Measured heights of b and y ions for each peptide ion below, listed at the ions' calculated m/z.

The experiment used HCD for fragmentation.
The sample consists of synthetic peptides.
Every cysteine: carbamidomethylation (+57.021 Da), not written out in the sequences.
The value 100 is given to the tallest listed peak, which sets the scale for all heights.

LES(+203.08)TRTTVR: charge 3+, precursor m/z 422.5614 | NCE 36
	(175.119 | 100) "y1"
	(243.134 | 40) "b2"
	(274.187 | 8) "y2"
	(316.696 | 2) "y5²⁺"
	(367.219 | 6) "y6²⁺"
	(375.235 | 14) "y3"
	(476.283 | 30) "y4"
	(512.275 | 74) "y7²⁺"
	(576.796 | 54) "y8²⁺"

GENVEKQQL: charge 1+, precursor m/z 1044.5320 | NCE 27
	(301.114 | 22) "b3"
	(400.183 | 31) "b4"
	(516.314 | 44) "y4"
	(529.225 | 40) "b5"
	(645.357 | 26) "y5"
	(657.320 | 11) "b6"
	(785.379 | 100) "b7"
	(858.468 | 10) "y7"
	(913.437 | 58) "b8"

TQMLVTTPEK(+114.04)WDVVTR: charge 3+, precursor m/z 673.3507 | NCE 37
	(175.119 | 20) "y1"
	(230.114 | 100) "b2"
	(276.167 | 14) "y2"
	(361.154 | 25) "b3"
	(375.235 | 18) "y3"
	(474.238 | 5) "b4"
	(474.303 | 49) "y4"
	(509.277 | 6) "y7²⁺"
	(573.307 | 3) "b5"
	(573.799 | 2) "y8²⁺"
	(589.330 | 46) "y5"
	(622.325 | 76) "y9²⁺"
	(672.849 | 9) "y10²⁺"
	(775.402 | 66) "b7"
	(1017.548 | 31) "y7"
	(1146.590 | 17) "y8"
	(1243.635 | 83) "b10"
	(1344.691 | 13) "y10"
	(1445.738 | 17) "y11"
	(1544.807 | 4) "y12"

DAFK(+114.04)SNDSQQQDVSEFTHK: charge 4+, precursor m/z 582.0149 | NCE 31
	(147.113 | 18) "y1"
	(187.071 | 55) "b2"
	(284.172 | 12) "y2"
	(334.140 | 9) "b3"
	(374.685 | 12) "y6²⁺"
	(385.219 | 12) "y3"
	(424.219 | 7) "y7²⁺"
	(481.733 | 6) "y8²⁺"
	(532.288 | 25) "y4"
	(545.762 | 9) "y9²⁺"
	(609.791 | 13) "y10²⁺"
	(661.330 | 21) "y5"
	(663.310 | 8) "b5"
	(664.640 | 9) "y16³⁺"
	(713.663 | 15) "y17³⁺"
	(717.336 | 18) "y12²⁺"
	(748.362 | 100) "y6"
	(774.850 | 9) "y13²⁺"
	(847.431 | 27) "y7"
	(875.387 | 12) "y15²⁺"
	(962.458 | 41) "y8"
	(979.412 | 9) "b8"
	(1090.516 | 22) "y9"

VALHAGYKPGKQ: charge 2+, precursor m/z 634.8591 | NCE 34
	(147.076 | 22) "y1"
	(171.113 | 26) "b2"
	(275.171 | 12) "y2"
	(284.197 | 2) "b3"
	(332.193 | 7) "y3"
	(420.740 | 9) "b8²⁺"
	(421.256 | 27) "b4"
	(424.735 | 1) "y8²⁺"
	(429.246 | 100) "y4"
	(492.293 | 19) "b5"
	(493.264 | 82) "y9²⁺"
	(549.314 | 7) "b6"
	(549.806 | 14) "y10²⁺"
	(557.341 | 9) "y5"
	(561.825 | 13) "b11²⁺"
	(585.325 | 10) "y11²⁺"
	(712.378 | 8) "b7"
	(720.404 | 6) "y6"
	(777.425 | 37) "y7"
	(840.473 | 7) "b8"
	(848.462 | 56) "y8"
	(985.521 | 19) "y9"
	(994.547 | 1) "b10"
	(1098.605 | 3) "y10"

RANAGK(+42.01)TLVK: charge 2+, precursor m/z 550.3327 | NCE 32
	(147.113 | 85) "y1"
	(246.181 | 39) "y2"
	(320.680 | 17) "b6²⁺"
	(359.265 | 4) "y3"
	(371.204 | 32) "b7²⁺"
	(413.226 | 3) "b4"
	(427.746 | 15) "b8²⁺"
	(470.247 | 4) "b5"
	(477.280 | 5) "b9²⁺"
	(640.353 | 18) "b6"
	(687.440 | 3) "y6"
	(741.400 | 72) "b7"
	(758.477 | 4) "y7"
	(854.484 | 100) "b8"
	(872.520 | 3) "y8"
	(953.553 | 67) "b9"

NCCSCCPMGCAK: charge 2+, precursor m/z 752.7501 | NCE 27
	(147.113 | 8) "y1"
	(218.150 | 16) "y2"
	(275.081 | 50) "b2"
	(378.181 | 10) "y3"
	(435.112 | 25) "b3"
	(435.202 | 44) "y4"
	(522.144 | 8) "b4"
	(566.242 | 5) "y5"
	(615.713 | 10) "y10²⁺"
	(663.295 | 100) "y6"
	(682.174 | 3) "b5"
	(695.729 | 29) "y11²⁺"
	(823.326 | 44) "y7"
	(842.205 | 6) "b6"
	(983.357 | 41) "y8"
	(1070.389 | 76) "y9"
	(1230.419 | 91) "y10"

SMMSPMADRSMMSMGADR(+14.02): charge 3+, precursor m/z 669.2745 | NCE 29
	(189.135 | 4) "y1"
	(219.080 | 25) "b2"
	(350.120 | 5) "b3"
	(432.220 | 3) "y4"
	(437.152 | 3) "b4"
	(563.261 | 2) "y5"
	(578.257 | 7) "y10²⁺"
	(635.771 | 2) "y11²⁺"
	(650.293 | 2) "y6"
	(671.289 | 8) "y12²⁺"
	(736.809 | 8) "y13²⁺"
	(781.333 | 2) "y7"
	(785.336 | 100) "y14²⁺"
	(828.852 | 69) "y15²⁺"
	(894.372 | 93) "y16²⁺"

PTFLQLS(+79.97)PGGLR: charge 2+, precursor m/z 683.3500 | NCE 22
	(175.119 | 34) "y1"
	(199.108 | 23) "b2"
	(288.203 | 13) "y2"
	(346.176 | 36) "b3"
	(459.260 | 39) "b4"
	(499.299 | 100) "y5"
	(584.300 | 42) "y10²⁺"
	(587.319 | 63) "b5"
	(666.297 | 80) "y6"
	(700.403 | 54) "b6"
	(779.381 | 55) "y7"
	(907.440 | 35) "y8"
	(1020.524 | 34) "y9"
	(1167.592 | 33) "y10"
	(1191.581 | 11) "b11"

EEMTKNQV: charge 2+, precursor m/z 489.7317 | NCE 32
	(118.086 | 41) "y1"
	(246.145 | 10) "y2"
	(259.092 | 68) "b2"
	(360.188 | 28) "y3"
	(488.283 | 65) "y4"
	(589.330 | 100) "y5"
	(720.371 | 76) "y6"
	(733.319 | 21) "b6"
	(849.413 | 5) "y7"
	(861.377 | 6) "b7"